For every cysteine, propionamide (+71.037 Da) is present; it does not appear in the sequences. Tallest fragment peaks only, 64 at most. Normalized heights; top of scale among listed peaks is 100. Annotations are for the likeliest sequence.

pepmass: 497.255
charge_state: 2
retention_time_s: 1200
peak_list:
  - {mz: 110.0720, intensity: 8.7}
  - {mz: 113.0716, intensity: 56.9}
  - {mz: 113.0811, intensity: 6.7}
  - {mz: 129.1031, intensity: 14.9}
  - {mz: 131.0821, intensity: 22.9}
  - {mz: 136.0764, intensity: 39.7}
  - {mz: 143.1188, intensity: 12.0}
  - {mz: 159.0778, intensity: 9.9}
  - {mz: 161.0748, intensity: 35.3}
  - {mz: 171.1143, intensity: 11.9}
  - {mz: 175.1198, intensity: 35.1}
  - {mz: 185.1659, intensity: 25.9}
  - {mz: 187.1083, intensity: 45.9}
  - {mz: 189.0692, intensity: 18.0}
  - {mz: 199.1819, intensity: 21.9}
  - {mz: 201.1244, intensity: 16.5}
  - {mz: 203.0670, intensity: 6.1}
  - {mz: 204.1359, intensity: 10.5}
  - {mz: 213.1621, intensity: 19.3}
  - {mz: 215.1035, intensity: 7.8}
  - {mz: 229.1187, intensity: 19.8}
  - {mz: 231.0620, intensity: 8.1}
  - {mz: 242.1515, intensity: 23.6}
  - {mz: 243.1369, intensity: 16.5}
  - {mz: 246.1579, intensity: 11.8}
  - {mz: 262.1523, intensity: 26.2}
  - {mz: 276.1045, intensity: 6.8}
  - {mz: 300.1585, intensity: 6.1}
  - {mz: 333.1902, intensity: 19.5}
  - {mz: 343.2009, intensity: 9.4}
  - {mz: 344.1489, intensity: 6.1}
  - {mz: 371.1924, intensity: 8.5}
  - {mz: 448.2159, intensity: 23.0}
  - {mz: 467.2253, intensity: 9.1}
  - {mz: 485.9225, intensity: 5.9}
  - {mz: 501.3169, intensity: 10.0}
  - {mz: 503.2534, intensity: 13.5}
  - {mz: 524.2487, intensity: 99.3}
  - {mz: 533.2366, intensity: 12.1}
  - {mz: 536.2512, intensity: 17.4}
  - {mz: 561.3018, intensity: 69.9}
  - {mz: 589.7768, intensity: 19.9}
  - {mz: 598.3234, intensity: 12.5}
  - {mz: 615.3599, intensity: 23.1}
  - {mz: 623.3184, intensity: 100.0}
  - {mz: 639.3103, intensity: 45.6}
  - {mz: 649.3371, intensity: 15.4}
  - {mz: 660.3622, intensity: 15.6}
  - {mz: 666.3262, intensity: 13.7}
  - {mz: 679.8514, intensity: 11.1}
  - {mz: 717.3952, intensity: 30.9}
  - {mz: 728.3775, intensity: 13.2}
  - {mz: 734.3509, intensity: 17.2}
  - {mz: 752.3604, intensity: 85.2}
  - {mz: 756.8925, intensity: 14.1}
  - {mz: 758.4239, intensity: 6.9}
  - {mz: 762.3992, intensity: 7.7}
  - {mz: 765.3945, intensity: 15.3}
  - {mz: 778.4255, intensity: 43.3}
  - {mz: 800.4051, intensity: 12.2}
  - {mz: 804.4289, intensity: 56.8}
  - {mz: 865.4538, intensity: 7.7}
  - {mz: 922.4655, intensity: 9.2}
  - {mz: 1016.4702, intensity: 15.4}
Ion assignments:
175.1198: y1 +R
467.2253: y3 +YE
524.2487: y4 +G
623.3184: y5 +V
752.3604: y6 +E
865.4538: y7 +L
922.4655: y8 +G
242.1515: b3 +AGL
371.1924: b4 +E
734.3509: y6-H2O
343.2009: a4
300.1585: GLE internal
136.0764: immonium Y
Assignment: AGLEVGYER - firm
Formula: C43H68N12O15; Calculated mass: 992.4927 Da; Share of listed intensity explained: 31%; From protein: Histidinol-phosphatase (GFC01_12535, A0A6N7ISH1); Location: 90-98; Measured neutral mass: 992.495 Da

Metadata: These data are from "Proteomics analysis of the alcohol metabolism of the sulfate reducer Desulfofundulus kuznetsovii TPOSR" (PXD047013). The origin of the sample is Desulfofundulus sp. TPOSR. Conditions of this sample: strain: TPOSR (DSM 110707); genome: GCF_011393055.1; material: cells; treatment: lactate (20 mM) as electron donor; time: mid-exponential phase. The protease used was trypsin. Mass spectrometer Orbitrap Exploris 480, fragmentation HCD.